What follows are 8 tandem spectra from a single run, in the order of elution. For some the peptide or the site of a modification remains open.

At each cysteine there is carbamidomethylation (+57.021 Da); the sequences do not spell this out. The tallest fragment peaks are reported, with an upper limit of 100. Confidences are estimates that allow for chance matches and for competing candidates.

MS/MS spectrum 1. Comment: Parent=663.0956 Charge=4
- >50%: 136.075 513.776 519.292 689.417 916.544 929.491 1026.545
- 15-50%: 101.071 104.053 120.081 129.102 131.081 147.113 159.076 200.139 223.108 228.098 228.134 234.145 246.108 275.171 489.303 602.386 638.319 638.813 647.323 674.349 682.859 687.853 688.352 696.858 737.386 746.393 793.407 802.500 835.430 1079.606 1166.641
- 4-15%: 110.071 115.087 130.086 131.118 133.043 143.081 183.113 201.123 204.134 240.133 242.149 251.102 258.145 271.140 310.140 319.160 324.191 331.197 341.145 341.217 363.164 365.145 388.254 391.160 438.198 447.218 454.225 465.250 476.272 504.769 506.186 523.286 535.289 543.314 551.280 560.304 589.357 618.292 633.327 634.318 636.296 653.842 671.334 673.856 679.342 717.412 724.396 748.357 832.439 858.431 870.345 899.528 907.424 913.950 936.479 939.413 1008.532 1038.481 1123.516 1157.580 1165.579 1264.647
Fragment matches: y9^2 at 513.776 | y9 at 1026.545 | y8 at 929.491 | b12^2 at 696.858 | b11^2 at 647.323 | b12-NH3^2 at 688.352 | y1-H2O at 129.102 | b11-NH3^2 at 638.813 | y1 at 147.113 | immonium M at 104.053 | b12-H2O^2 at 687.853 | a2 at 200.139 | y2 at 234.145 | a1 at 101.071 | b13^2 at 746.393 | b2 at 228.134 | b11-H2O^2 at 638.319 | b13-H2O^2 at 737.386 | y7 at 832.439 | y1-NH3 at 130.086 | int. PPDQ at 438.198 | y4 at 476.272 | y8^2 at 465.250 | y10 at 1157.580 | b3 at 341.217 | y9-H2O at 1008.532 | int. PPDQI at 551.280 | int. PDQI at 454.225 | int. PPD at 310.140 | immonium H at 110.071 | int. PDQ at 341.145 | y5 at 589.357 | y6 at 717.412 | b3-NH3 at 324.191 | y9-H2O^2 at 504.769
Proposed peptides:
1. QVLLKEEHSDNVVMPPDQIIESK selected as M+1 (0.99)
Backbone bonds with an ion: 13 of 22
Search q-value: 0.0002

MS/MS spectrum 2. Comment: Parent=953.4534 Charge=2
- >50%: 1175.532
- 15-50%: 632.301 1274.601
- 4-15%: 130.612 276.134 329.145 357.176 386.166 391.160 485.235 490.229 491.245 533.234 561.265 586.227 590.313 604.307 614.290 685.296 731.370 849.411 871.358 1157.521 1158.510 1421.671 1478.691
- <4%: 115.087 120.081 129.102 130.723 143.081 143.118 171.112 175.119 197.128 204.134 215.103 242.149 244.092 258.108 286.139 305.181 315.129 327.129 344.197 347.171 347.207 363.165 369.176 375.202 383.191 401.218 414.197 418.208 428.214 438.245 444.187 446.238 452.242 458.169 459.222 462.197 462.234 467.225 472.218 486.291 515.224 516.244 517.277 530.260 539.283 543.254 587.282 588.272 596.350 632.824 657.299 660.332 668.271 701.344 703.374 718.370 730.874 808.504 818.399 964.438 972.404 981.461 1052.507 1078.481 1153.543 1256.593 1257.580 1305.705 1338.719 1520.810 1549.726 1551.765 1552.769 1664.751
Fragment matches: y11 at 1175.532 | y12 at 1274.601 | b7 at 632.301 | y5 at 491.245 | y14 at 1478.691 | y6 at 590.313 | y8 at 849.411 | int. PNDMQV at 685.296 | b4 at 357.176 | int. DAGF at 391.160 | y11-NH3 at 1158.510 | int. PNDMQ at 586.227 | y11-H2O at 1157.521 | b8 at 731.370 | b6 at 485.235 | y13 at 1421.671 | a7 at 604.307 | b7-H2O at 614.290 | int. AGF at 276.134 | b2 at 143.081 | y11^2 at 588.272 | y7 at 718.370 | y3 at 305.181 | int. AVD at 286.139 | y9 at 964.438 | int. AGFV at 375.202 | b3 at 242.149 | immonium F at 120.081 | y10 at 1078.481 | y15 at 1549.726 | int. DAG at 244.092 | int. PND at 327.129 | int. VP at 197.128 | y1-H2O at 129.102 | b5 at 428.214 | int. AV at 171.112 | y2 at 204.134 | y16 at 1664.751 | y7-NH3 at 701.344 | a2 at 115.087 | int. VD at 215.103 | y12-NH3 at 1257.580 | y12-H2O at 1256.593 | int. PNDM at 458.169 | a8 at 703.374 | int. AV-CO at 143.118 | int. FVP at 344.197 | int. GFVP at 401.218 | b6-H2O at 467.225 | int. QVGQ[Deamidated] at 414.197
Proposed peptides:
1. AAVDAGFVPNDMQVGQ[Deamidated]TGK (0.95)
Backbone bonds with an ion: 15 of 18
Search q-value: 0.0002

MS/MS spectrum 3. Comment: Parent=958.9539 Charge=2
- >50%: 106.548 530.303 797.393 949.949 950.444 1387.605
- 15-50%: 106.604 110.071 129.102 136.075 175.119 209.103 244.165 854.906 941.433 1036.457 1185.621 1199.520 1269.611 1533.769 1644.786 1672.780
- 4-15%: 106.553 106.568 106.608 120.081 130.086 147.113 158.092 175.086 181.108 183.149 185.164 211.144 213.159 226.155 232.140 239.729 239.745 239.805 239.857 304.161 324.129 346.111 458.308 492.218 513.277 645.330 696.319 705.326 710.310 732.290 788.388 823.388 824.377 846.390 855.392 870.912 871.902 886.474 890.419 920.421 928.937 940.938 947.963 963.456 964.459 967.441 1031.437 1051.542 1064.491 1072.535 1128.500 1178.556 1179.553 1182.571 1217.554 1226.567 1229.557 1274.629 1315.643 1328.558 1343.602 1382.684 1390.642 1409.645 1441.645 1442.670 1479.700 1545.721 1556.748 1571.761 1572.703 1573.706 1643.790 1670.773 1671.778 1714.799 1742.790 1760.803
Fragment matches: y4 at 530.303 | y14^2 at 797.393 | parent-NH3^2 at 950.444 | b13 at 1387.605 | parent-H2O^2 at 949.949 | y1 at 175.119 | immonium H at 110.071 | b2 at 209.103 | y15^2 at 854.906 | b16 at 1742.790 | y7 at 886.474 | b10 at 1031.437 | y12-NH3 at 1390.642 | b16^2 at 871.902 | y4-NH3 at 513.277 | y16^2 at 890.419 | b5-H2O at 492.218 | y5 at 645.330 | a16 at 1714.799 | b3 at 324.129 | a2 at 181.108 | y15-NH3^2 at 846.390 | b7 at 710.310 | y1-NH3 at 158.092 | y14-H2O^2 at 788.388 | b8 at 823.388
Proposed peptides:
1. HADSVAELGEQIDNLQR with a sodium ion in place of a proton (+21.982 Da); the site is not settled (0.90)

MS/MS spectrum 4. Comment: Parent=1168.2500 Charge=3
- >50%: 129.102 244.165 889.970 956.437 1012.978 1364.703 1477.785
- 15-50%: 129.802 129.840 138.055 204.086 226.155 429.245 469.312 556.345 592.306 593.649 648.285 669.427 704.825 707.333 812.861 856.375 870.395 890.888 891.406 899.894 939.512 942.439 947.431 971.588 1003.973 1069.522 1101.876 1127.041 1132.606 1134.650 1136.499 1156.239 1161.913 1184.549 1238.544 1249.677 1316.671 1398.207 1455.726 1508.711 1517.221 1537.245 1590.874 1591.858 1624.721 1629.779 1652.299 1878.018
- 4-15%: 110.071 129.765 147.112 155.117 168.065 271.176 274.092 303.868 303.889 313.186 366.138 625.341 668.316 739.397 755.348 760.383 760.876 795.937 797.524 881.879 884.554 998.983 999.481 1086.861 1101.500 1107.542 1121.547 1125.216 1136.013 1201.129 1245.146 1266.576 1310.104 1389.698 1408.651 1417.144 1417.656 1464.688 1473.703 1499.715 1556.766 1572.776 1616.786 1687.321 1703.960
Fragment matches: y12 at 1364.703 | y13 at 1477.785 | b20^2 at 1012.978 | y2 at 244.165 | y1-H2O at 129.102 | b19^2 at 956.437 | b7 at 707.333 | parent-H2O^3 at 1161.913 | y10 at 1134.650 | y14 at 1590.874 | b19-H2O^2 at 947.431 | y11 at 1249.677 | y4 at 469.312 | y9 at 971.588 | b21^2 at 1069.522 | b18^2 at 899.894 | y5 at 556.345 | y26^2 at 1398.207 | y2-H2O at 226.155 | b16^2 at 812.861 | b12 at 1238.544 | b23^2 at 1184.549 | b18-H2O^2 at 890.888 | y27^2 at 1455.726 | b22^2 at 1127.041 | b6 at 592.306 | b5 at 429.245 | y17^2 at 939.512 | y21^2 at 1132.606 | y28^2 at 1537.245 | y6 at 669.427 | b29^2 at 1517.221 | b16 at 1624.721 | b17^2 at 856.375 | y25^2 at 1316.671 | b14^2 at 704.825 | b8 at 870.395 | b29-NH3^2 at 1508.711 | y17 at 1878.018 | b31^2 at 1629.779 | b13^2 at 648.285 | b20-H2O^2 at 1003.973 | b27^2+i at 1417.656 | y8 at 884.554 | y32^3 at 1125.216 | y22^2 at 1201.129 | y1 at 147.112 | b15^2 at 755.348 | b3 at 271.176 | immonium H at 110.071 | y32^2 at 1687.321 | b28^2 at 1473.703 | b14 at 1408.651 | y29^2 at 1572.776 | y11^2 at 625.341 | y14^2 at 795.937 | int. SPK at 313.186 | y15 at 1703.960 | b28-H2O^2 at 1464.688 | y26-NH3^2 at 1389.698 | y13^2 at 739.397 | b27^2 at 1417.144 | y7 at 797.524
Proposed peptides:
1. KAASAYDYGSSHGLTDSSLLLDDYSSKLSPKPK selected as M+1 (0.99)
Backbone bonds with an ion: 28 of 32
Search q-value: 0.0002

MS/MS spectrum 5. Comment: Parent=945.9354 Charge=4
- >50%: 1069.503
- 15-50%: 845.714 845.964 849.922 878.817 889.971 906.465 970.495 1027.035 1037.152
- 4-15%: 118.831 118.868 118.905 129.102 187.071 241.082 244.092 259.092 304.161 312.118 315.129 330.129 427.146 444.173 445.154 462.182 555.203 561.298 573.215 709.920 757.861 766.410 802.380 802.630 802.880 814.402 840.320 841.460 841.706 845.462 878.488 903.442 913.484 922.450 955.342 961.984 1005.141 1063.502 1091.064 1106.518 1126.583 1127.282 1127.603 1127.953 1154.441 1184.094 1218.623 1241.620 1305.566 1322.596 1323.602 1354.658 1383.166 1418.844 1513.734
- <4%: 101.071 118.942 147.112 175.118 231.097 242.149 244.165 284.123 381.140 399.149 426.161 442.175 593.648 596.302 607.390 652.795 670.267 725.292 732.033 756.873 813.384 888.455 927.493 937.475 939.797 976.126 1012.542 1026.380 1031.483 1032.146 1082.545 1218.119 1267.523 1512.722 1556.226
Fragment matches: y28^3 at 1069.503 | y16^2 at 970.495 | y27^3 at 1037.152 | y17^2 at 1027.035 | y14^2 at 849.922 | y15^2 at 906.465 | b5 at 573.215 | b4-H2O at 427.146 | y4 at 561.298 | b3-H2O at 312.118 | b2 at 259.092 | y18^2 at 1091.064 | y24^3 at 922.450 | b2-H2O at 241.082 | int. ADQ at 315.129 | y19^2 at 1126.583 | y20^2 at 1184.094 | y13^2 at 814.402 | int. DQ at 244.092 | y12^2 at 757.861 | int. EADQ at 444.173 | int. AD at 187.071 | y2 at 304.161 | y23^3 at 903.442 | b4 at 445.154 | y21^2 at 1241.620 | y23^2 at 1354.658 | b5-H2O at 555.203 | y24^2 at 1383.166 | b3 at 330.129 | y16-NH3^2 at 961.984 | immonium Q at 101.071 | y6 at 813.384 | int. GPED at 399.149 | int. GPE at 284.123 | y1 at 175.118 | y18-NH3^2 at 1082.545 | int. QL at 242.149 | a2 at 231.097 | int. PPSC at 442.175 | b6 at 670.267
Proposed peptides:
1. EEADQPPSCGPEDDAQLQLALSLSREEHDKEER selected as M+2 (0.99)
Backbone bonds with an ion: 21 of 32
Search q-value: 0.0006

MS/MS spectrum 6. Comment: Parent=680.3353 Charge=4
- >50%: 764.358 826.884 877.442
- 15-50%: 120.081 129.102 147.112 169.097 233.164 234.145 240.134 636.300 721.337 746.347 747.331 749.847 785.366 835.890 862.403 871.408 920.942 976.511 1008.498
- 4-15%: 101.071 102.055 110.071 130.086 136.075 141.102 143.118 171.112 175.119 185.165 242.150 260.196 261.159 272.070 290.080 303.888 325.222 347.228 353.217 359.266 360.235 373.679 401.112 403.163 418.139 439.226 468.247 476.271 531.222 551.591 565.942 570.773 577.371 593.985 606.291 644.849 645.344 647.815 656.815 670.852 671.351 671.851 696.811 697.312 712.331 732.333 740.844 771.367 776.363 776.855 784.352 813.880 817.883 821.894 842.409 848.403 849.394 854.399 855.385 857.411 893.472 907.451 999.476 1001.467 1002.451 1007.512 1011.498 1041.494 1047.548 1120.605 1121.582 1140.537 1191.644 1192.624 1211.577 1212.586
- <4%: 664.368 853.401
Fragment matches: b15-H2O^2 at 826.884 | y7 at 877.442 | y6 at 764.358 | b16-H2O^2 at 862.403 | y5 at 636.300 | b13^2 at 749.847 | b14^2 at 785.366 | b16^2 at 871.408 | b15^2 at 835.890 | y6-NH3 at 747.331 | immonium F at 120.081 | y1-H2O at 129.102 | y1 at 147.112 | y2 at 234.145 | b17^2 at 920.942 | b12^2 at 721.337 | y8 at 976.511 | a2 at 233.164 | y6-H2O at 746.347 | b10^2 at 606.291 | int. AV-CO at 143.118 | b11^2 at 656.815 | y1-NH3 at 130.086 | int. LQ at 242.150 | b9 at 1140.537 | y4 at 476.271 | y7^2 at 439.226 | b12-H2O^2 at 712.331 | y3 at 347.228 | b11-H2O^2 at 647.815 | immonium Q at 101.071 | b9^2 at 570.773 | int. CEL at 403.163 | b2 at 261.159 | int. LQCE at 531.222 | int. CE at 290.080 | immonium H at 110.071 | b14-NH3^2 at 776.855 | b13-H2O^2 at 740.844 | b8 at 1011.498 | int. CE-H2O at 272.070 | int. AV at 171.112 | b14-H2O^2 at 776.363 | y23^3 at 857.411 | b10+i at 1212.586 | b10 at 1211.577 | immonium E at 102.055 | int. QCE at 418.139 | y9 at 1047.548 | y6-H2O^2 at 373.679
Proposed peptides:
1. FIEDVRNHEATEGATAVLQCELSK selected as M+1 (0.99)
Backbone bonds with an ion: 18 of 23
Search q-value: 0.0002

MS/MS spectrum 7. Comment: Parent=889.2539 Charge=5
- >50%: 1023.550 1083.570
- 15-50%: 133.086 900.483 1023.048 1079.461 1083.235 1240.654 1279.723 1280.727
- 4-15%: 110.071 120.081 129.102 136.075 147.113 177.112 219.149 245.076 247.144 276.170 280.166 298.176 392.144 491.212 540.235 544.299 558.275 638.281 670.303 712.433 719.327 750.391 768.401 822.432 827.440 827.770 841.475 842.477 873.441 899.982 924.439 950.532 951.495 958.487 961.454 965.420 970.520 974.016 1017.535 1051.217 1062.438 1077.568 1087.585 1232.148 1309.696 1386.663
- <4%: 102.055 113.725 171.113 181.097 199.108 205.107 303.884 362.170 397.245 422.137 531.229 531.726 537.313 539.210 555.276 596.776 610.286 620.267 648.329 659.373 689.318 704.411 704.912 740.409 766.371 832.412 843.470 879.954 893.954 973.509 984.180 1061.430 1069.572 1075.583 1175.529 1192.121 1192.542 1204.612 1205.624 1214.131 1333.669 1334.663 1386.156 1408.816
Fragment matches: y30^3+i at 1083.570 | b9 at 1079.461 | y30^3 at 1083.235 | y23^2 at 1240.654 | y1-H2O at 129.102 | immonium F at 120.081 | y9 at 1087.585 | y23^3+i at 827.770 | immonium Y at 136.075 | b9^2 at 540.235 | y17^2 at 958.487 | y7 at 822.432 | b9-NH3 at 1062.438 | y15^2 at 873.441 | b8 at 965.420 | b2 at 245.076 | y8 at 950.532 | y1 at 147.113 | b6-H2O at 670.303 | immonium H at 110.071 | y23^3 at 827.440 | y23-NH3^2 at 1232.148 | y9^2 at 544.299 | int. PTV-H2O at 280.166 | int. PTV at 298.176 | b10-NH3 at 1175.529 | a1 at 102.055 | b10 at 1192.542 | int. PTVV at 397.245 | b9-NH3^2 at 531.726 | y27^3 at 984.180 | y6 at 659.373 | b5-H2O at 555.276 | y22^2 at 1192.121 | b9-H2O^2 at 531.229 | b10^2 at 596.776 | y9-H2O at 1069.572
Proposed peptides:
1. EDSKLDYNNIPTVVFSHPPIGTVGLTEDEAIHKYGIENVK selected as M+3 (0.90)
Backbone bonds with an ion: 14 of 39
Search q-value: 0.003

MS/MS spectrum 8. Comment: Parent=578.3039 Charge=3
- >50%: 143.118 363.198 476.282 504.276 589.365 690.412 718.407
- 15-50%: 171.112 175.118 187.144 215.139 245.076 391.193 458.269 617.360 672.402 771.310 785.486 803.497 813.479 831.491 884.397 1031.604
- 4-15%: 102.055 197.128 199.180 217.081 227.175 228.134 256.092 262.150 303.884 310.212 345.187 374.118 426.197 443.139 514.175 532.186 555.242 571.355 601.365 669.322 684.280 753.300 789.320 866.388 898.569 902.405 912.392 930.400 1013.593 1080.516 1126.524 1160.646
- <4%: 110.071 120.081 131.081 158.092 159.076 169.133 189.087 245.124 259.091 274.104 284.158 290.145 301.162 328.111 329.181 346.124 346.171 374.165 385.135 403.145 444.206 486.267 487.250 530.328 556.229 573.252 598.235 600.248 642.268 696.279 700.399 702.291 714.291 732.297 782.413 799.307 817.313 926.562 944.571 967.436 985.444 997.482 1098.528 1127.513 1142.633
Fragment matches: a2 at 143.118 | y4 at 476.282 | y6 at 718.407 | y3 at 363.198 | y5 at 589.365 | y7 at 831.491 | int. LT-CO at 187.144 | b2 at 171.112 | int. LT at 215.139 | b8-H2O at 771.310 | y1 at 175.118 | b9-H2O at 884.397 | int. DE at 245.076 | y4-H2O at 458.269 | y9 at 1031.604 | y7-H2O at 813.479 | y9-H2O at 1013.593 | int. DEE at 374.118 | b8 at 789.320 | int. GTD-H2O at 256.092 | y2 at 262.150 | immonium E at 102.055 | b3 at 228.134 | b9 at 902.405 | int. TD at 217.081 | int. IL-CO at 199.180 | b11-H2O at 1126.524 | int. LT-H2O at 197.128 | y5-H2O at 571.355 | int. IL at 227.175 | y10 at 1160.646 | b5-H2O at 426.197 | b6-H2O at 555.242 | b7-H2O at 684.280 | y3-H2O at 345.187 | int. EE at 259.091 | b7 at 702.291 | b4 at 329.181 | int. TDE at 346.124 | b10-H2O at 997.482 | int. GT at 159.076 | y8-H2O at 926.562 | int. GTDE at 403.145 | int. GTD at 274.104 | y8 at 944.571 | y1-NH3 at 158.092 | int. GT-CO at 131.081 | b6 at 573.252 | y2-NH3 at 245.124 | b5 at 444.206 | y3-NH3 at 346.171 | int. TDE-H2O at 328.111 | int. TS at 189.087 | y6-H2O at 700.399 | y10-H2O at 1142.633
Proposed peptides:
1. GLGTDEESILT[Formyl]LLTSR (0.70)
2. GLGTDEESILTLLT[Formyl]SR (0.10)
The doubt is over which residue is modified.

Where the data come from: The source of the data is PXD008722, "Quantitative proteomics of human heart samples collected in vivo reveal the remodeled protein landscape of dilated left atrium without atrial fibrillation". Origin (species): Homo sapiens. Recorded for this sample: material: right atrium biopsy; clinical group: mitral valve regurgitation; fraction: 3. Protease: trypsin. Instrument = Q Exactive; fragmentation = HCD.